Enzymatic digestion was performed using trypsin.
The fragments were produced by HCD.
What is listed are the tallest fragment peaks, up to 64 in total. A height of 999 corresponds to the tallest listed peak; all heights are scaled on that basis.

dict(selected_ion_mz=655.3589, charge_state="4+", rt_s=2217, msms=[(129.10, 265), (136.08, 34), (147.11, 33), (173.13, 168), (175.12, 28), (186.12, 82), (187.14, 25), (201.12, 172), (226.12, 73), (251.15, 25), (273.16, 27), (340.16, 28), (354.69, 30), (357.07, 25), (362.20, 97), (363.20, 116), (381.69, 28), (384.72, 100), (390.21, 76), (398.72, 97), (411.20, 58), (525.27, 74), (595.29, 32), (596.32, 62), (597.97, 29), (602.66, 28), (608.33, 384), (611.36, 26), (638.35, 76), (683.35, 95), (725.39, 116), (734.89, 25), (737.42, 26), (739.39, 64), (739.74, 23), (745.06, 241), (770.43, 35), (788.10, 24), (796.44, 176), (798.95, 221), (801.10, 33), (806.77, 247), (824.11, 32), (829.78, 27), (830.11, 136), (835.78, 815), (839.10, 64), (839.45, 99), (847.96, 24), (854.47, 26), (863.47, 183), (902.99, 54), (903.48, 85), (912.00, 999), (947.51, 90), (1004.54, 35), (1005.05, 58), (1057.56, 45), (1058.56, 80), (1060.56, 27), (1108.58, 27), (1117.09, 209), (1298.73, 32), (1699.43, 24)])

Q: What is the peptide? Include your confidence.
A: LSGKPQNAPEGYQNRLKVLYSQK
P(correct): 0.99

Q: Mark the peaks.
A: 147.11 -> y1, 362.20 -> y3, 525.27 -> y4, 638.35 -> y5, 737.42 -> y6, 770.43 -> y12^2, 798.95 -> y13^2, 863.47 -> y14^2, 912.00 -> y15^2, 608.33 -> y15^3, 947.51 -> y16^2, 1004.54 -> y17^2, 1117.09 -> y19^2, 745.06 -> y19^3, 806.77 -> y21^3, 835.78 -> y22^3, 201.12 -> b2, 611.36 -> b6, 725.39 -> b7, 363.20 -> b7^2, 796.44 -> b8, 398.72 -> b8^2, 129.10 -> y1-18, 854.47 -> y14-18^2, 902.99 -> y15-18^2, 903.48 -> y15-17^2, 1108.58 -> y19-17^2, 354.69 -> b7-17^2, 390.21 -> b8-17^2, 173.13 -> a2, 186.12 -> internal GK, 226.12 -> internal PQ, 273.16 -> internal SGK, 340.16 -> internal PQN, 411.20 -> internal PQNA, 136.08 -> imm(Y), 1005.05 -> y17^2 iso1

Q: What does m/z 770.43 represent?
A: The peak at m/z 770.43 comes from y12^2, that is, the last 12 residues (YQNRLKVLYSQK), charge 2+.

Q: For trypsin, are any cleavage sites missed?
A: After R15 and K17; 2 in total.